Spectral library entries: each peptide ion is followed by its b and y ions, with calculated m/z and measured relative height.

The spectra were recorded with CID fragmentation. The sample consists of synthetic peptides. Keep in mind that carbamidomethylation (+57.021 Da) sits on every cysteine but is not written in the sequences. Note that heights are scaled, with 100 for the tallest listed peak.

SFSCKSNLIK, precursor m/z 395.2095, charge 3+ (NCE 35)
> 475.26 [100] (y8^2+)
> 235.11 [11] (b2)
> 431.74 [4] (y7^2+)
> 548.79 [4] (y9^2+)
> 373.28 [1] (y3)

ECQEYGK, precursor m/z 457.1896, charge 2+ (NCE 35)
> 367.20 [100] (y3)
> 204.13 [74] (y2)
> 496.24 [68] (y4)
> 624.30 [43] (y5)
> 290.08 [5] (b2)
> 147.11 [4] (y1)
> 312.65 [4] (y5^2+)
> 392.67 [3] (y6^2+)
> 418.14 [3] (b3)
> 547.18 [3] (b4)
> 710.24 [1] (b5)